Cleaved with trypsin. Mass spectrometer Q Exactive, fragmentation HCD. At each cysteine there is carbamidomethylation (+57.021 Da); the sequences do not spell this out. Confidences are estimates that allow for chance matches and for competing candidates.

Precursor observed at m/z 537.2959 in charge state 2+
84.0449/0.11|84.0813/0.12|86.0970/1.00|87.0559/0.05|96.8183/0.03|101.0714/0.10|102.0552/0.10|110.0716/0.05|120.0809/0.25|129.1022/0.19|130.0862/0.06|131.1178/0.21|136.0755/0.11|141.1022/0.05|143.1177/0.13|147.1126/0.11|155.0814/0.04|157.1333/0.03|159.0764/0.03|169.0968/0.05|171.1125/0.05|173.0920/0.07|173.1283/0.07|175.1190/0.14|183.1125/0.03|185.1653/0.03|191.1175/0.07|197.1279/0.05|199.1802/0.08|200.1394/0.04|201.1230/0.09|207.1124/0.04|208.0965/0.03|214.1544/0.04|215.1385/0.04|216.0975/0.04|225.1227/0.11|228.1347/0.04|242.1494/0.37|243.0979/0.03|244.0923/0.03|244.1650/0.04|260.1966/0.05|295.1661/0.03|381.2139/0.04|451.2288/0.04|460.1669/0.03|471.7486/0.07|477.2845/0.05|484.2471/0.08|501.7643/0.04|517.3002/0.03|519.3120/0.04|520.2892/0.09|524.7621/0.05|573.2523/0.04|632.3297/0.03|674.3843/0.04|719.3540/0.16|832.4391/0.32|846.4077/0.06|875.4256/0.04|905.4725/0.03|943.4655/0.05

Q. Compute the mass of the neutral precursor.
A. Neutral mass = 2 × (m/z − 1.00728) = 1072.577 Da.

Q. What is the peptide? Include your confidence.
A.
* LQISDQEIK [confident]

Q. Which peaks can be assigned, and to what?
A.
86.10  imm L/I
242.15  b_2+
832.44  y_7+
129.10  y_1-H2O+
719.35  y_6+
84.08  imm K-NH3
225.12  b_2-NH3+
147.11  y_1+
84.04  imm E-H2O
102.06  imm E
101.07  imm Q
201.12  internal-IS
471.75  y_8-H2O++
173.13  internal-IS-CO
130.09  y_1-NH3+
943.47  y_8-NH3+
260.20  y_2+
214.15  a_2+
216.10  internal-DQ-CO
183.11  internal-IS-H2O
460.17  internal-SDQE
632.33  y_5+
244.09  internal-DQ
517.30  y_4+